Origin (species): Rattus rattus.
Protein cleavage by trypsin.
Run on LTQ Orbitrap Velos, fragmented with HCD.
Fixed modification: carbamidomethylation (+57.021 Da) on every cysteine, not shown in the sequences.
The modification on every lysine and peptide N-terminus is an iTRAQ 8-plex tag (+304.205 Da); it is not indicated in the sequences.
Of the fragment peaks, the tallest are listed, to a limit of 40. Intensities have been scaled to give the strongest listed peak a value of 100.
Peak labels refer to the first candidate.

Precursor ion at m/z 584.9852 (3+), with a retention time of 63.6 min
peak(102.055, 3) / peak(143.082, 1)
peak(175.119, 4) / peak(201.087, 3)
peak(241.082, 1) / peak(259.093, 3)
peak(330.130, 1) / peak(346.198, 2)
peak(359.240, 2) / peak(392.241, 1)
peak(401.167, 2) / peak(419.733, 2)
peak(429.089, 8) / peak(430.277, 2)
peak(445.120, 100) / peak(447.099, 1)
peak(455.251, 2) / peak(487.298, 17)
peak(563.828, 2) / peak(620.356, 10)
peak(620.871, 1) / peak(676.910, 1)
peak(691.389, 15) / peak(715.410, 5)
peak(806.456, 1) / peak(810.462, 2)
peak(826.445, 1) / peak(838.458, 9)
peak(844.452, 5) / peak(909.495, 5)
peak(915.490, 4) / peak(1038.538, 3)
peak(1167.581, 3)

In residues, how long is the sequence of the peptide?
It has 14 residues.

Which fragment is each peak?
* 175.119 = y1
* 359.240 = y3
* 430.277 = y4
* 487.298 = y5
* 715.410 = y7
* 844.452 = y8
* 915.490 = y9
* 392.241 = b1
* 620.356 = b3
* 691.389 = b4
* 838.458 = b5
* 909.495 = b6
* 1038.538 = b7
* 1167.581 = b8
* 826.445 = y8-H2O
* 810.462 = a5
* 330.130 = int AEE
* 102.055 = immonium E

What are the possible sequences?
SLDAFAEEVGAALR
Confidence: confident

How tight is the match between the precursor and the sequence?
The mass error is -1.3 ppm, as the calculated m/z is 584.9860.

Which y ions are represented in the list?
y1, y3, y4, y5, y7, y8 and y9.

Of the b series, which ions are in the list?
b1, b3, b4, b5, b6, b7 and b8.